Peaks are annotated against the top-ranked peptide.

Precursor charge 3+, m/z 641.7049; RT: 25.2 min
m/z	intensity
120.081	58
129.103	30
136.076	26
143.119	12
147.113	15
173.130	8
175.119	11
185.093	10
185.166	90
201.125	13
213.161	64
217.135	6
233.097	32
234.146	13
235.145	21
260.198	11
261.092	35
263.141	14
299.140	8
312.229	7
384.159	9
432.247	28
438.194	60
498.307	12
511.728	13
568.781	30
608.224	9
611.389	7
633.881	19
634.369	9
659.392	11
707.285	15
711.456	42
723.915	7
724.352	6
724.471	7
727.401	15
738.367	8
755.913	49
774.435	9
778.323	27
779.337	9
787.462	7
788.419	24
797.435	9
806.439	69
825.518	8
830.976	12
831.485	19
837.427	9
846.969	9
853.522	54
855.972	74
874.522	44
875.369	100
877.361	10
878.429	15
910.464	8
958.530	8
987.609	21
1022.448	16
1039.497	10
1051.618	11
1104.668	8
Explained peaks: 185.166: a2; 855.972: y18(2+); 806.439: y17(2+); 213.161: b2; 755.913: y16(2+); 874.522: y8; 711.456: y7; 136.076: Y immonium; 987.609: y9; 727.401: y15(2+); 175.119: y1; 846.969: y18-H2O(2+); 797.435: y17-H2O(2+); 312.229: b3
Likeliest peptide: VIVTGGGTGGHIYPALAIAR
Estimated confidence: 90%
PTMs: none
Precursor mass error: +9.9 ppm
Intensity explained: 37%
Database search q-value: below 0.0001
Taxon: Acididesulfobacillus acetoxydans
Residues whose order the peaks leave open: V1-I2, G6-H11, P14-A19

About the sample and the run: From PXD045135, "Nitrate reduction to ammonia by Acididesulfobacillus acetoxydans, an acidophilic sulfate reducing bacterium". Taxon: Acididesulfobacillus acetoxydans. Conditions of this sample: strain: DSM 29876; material: cells; medium: anoxic basal medium with glycerol and yeast extract; time: mid-exponential phase; treatment: nitrate as electron acceptor (20 mM nitrate). Peptides were generated by digestion with trypsin. Spectra were recorded on Orbitrap Exploris 480 using HCD fragmentation.